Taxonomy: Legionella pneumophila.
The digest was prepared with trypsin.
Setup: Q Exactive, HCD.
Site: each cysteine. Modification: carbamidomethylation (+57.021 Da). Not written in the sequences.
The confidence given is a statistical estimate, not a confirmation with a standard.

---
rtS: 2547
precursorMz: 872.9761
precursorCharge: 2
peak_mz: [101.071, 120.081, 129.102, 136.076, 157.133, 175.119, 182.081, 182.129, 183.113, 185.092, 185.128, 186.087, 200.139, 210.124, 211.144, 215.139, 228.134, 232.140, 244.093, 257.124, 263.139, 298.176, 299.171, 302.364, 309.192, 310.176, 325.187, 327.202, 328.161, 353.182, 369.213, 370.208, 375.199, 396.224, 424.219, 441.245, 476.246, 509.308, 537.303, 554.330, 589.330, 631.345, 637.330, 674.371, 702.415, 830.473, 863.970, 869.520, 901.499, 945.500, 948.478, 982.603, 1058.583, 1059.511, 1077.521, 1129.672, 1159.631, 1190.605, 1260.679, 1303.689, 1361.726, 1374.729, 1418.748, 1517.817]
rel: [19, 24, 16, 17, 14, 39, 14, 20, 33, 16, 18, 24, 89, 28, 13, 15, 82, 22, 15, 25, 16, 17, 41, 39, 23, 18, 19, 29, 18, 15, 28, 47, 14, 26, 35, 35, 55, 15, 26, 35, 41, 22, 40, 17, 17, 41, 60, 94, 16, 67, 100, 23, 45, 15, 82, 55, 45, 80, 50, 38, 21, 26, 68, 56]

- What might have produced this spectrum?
  QVVGTTTLDQIITE[Methyl]GR
Reliability: probable, 90%

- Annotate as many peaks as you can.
  m/z 101.071: a1
m/z 175.119: y1
m/z 200.139: a2
m/z 210.124: b2-H2O
m/z 215.139: int(TL)
m/z 228.134: b2
m/z 232.140: y2
m/z 244.093: int(DQ)
m/z 309.192: b3-H2O
m/z 310.176: b3-NH3
m/z 327.202: b3
m/z 375.199: y3
m/z 476.246: y4
m/z 589.330: y5
m/z 702.415: y6
m/z 830.473: y7
m/z 863.970: p-H2O 2+
m/z 945.500: y8
m/z 1058.583: y9
m/z 1159.631: y10
m/z 1260.679: y11
m/z 1361.726: y12
m/z 1418.748: y13
m/z 1517.817: y14

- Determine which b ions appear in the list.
  b2 and b3.

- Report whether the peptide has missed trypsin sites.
  The peptide contains none.

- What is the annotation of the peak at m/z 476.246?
  m/z 476.246 = y4; the last 4 residues (TEGR), charge 1+.

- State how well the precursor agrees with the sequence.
  Calculated m/z 872.9756 implies an error of +0.6 ppm.